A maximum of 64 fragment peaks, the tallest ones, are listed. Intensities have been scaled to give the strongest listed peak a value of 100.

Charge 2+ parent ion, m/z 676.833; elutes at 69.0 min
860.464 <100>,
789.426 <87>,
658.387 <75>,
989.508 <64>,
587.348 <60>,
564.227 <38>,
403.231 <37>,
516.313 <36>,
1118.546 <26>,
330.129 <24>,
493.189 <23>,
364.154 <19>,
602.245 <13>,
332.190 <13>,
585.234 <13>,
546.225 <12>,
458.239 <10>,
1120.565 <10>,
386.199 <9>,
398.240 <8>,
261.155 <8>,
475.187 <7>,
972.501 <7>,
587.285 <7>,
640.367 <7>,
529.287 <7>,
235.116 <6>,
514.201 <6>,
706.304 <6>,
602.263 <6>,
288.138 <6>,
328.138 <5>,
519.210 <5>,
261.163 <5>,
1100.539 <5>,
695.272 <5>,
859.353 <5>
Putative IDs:
1. SFEEAMAAIAANK 0.99
Modified residues: none; Cleavages seen: 10 of 12; Measured neutral mass: 1351.651 Da; Order taken from the database: S1-F2, N12-K13
Annotation: {"860.46": "y9", "789.43": "y8", "658.39": "y7", "989.51": "y10", "587.35": "y6", "564.23": "b5", "403.23": "y4", "516.31": "y5", "1118.55": "y11", "330.13": "internal EEA", "493.19": "b4", "364.15": "b3", "332.19": "y3", "546.23": "b5-H2O", "386.20": "y4-NH3", "261.16": "y2", "475.19": "b4-H2O", "1100.54": "y11-H2O", "695.27": "b6"}

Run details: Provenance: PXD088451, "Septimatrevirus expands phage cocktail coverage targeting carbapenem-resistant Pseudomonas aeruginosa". The peptides come from proteins digested with trypsin. Tandem mass spectra were obtained on timsTOF HT.